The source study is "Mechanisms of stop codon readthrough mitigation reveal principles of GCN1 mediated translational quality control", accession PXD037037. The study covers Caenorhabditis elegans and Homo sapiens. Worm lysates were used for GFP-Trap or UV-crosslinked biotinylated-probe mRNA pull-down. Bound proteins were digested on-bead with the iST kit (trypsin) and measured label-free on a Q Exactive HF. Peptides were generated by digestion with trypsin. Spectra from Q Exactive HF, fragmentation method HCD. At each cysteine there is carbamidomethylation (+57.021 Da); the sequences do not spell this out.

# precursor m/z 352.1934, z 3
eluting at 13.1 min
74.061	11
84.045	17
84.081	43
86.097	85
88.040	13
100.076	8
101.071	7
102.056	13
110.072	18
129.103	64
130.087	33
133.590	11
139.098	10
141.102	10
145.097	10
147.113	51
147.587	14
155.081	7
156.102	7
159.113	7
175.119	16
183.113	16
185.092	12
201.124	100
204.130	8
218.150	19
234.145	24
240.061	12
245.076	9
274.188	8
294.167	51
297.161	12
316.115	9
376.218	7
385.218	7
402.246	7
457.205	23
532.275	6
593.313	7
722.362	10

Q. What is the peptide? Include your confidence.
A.
  RHIADEVSK - secure, 99%

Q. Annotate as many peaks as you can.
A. [(74.061, "y1++"), (84.045, "Imm-E-H2O"), (84.081, "Imm-K-NH3"), (86.097, "Imm-L/I"), (88.040, "Imm-D"), (102.056, "Imm-E"), (110.072, "Imm-H"), (129.103, "y1-H2O+"), (130.087, "y1-NH3+"), (147.113, "y1+"), (147.587, "b2++"), (204.130, "b3++"), (234.145, "y2+"), (245.076, "int DE"), (294.167, "b2+"), (297.161, "b5++"), (316.115, "int ADE"), (593.313, "b5+"), (722.362, "b6+")]

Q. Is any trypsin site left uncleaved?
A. 1, located after R1.

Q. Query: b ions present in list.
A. b2, b3, b5 and b6.

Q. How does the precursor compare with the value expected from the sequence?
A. The mass error is +1.6 ppm, as the calculated m/z is 352.1928.